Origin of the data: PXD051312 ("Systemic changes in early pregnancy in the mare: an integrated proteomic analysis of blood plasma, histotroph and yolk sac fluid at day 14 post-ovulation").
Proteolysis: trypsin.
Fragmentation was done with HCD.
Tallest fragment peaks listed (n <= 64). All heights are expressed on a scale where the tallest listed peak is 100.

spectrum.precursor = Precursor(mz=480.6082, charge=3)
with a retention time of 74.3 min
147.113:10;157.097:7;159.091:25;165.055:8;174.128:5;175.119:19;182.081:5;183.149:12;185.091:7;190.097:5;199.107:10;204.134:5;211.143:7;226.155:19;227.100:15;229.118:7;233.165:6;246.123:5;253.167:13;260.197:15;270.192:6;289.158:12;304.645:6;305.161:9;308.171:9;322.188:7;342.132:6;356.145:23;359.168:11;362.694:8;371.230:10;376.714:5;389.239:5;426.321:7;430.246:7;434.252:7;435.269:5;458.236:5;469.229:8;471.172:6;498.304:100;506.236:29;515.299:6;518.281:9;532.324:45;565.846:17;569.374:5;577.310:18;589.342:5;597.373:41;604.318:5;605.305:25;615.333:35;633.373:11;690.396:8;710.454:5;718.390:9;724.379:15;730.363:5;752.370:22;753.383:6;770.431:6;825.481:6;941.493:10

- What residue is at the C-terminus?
  K = lysine.

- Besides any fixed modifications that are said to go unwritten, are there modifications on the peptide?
  No.

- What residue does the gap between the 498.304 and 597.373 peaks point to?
  The gap amounts to 99.069; the matching residue is valine (V) at residue mass 99.068.

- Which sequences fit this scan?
  * LRIDVLDPEELK: 99%

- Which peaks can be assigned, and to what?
  147.11: y1, 253.17: b2-NH3, 260.20: y2, 270.19: b2, 308.17: y5++, 342.13: internal DPE, 356.15: internal PEE, 371.23: y3-H2O, 389.24: y3, 469.23: internal PEEL, 471.17: internal DPEE, 498.30: b4, 518.28: y4, 569.37: a5, 597.37: b5, 615.33: y5, 710.45: b6, 730.36: y6, 825.48: b7

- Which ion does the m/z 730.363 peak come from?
  The peak at m/z 730.363 belongs to y6, i.e. the last 6 residues (DPEELK), charge 1+.

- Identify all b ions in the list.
  b2, b4, b5, b6 and b7.

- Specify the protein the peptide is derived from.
  Polysaccharide biosynthesis domain containing 1 (PBDC1, F7BQQ6), residues 88 to 99 (not unique: other genes encoding it, 2).

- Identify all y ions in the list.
  y1, y2, y3, y4, y5 and y6.